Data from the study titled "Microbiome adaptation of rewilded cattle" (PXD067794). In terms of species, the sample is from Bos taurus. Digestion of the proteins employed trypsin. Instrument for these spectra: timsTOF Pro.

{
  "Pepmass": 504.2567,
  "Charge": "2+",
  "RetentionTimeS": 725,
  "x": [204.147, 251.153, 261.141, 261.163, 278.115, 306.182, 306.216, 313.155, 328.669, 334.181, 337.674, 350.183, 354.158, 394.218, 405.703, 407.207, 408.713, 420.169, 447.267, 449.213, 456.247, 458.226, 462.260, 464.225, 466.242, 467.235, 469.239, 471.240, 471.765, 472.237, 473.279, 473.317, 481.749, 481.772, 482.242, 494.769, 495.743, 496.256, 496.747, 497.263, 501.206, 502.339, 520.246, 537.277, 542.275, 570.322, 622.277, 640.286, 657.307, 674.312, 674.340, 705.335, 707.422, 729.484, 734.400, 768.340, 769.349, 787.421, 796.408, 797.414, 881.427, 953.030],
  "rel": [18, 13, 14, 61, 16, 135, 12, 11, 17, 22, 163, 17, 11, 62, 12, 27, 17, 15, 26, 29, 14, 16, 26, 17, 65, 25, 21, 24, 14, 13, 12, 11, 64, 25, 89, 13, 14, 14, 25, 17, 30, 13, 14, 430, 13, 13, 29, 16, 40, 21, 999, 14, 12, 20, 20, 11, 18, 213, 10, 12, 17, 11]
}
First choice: [Carbamidomethyl]-YIHAYQR - 0.85
Mods: carbamidomethylation on the N-terminus
Theoretical neutral mass: 1006.4985 Da
Mass error: +0.4 ppm
Intensity explained: 71%
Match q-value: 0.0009
Order not shown by the fragments: Q6-R7
What each peak is:
| m/z | ion |
|---|---|
| 466.242 | y3 |
| 537.277 | y4 |
| 674.340 | y5 |
| 337.674 | y5 2+ |
| 787.421 | y6 |
| 394.218 | y6 2+ |
| 334.181 | b2 |
| 471.240 | b3 |
| 542.275 | b4 |
| 705.335 | b5 |
| 449.213 | y3-NH3 |
| 520.246 | y4-NH3 |
| 657.307 | y5-NH3 |
| 306.182 | a2 |
| 495.743 | p-NH3 2+ |
| 251.153 | int IH |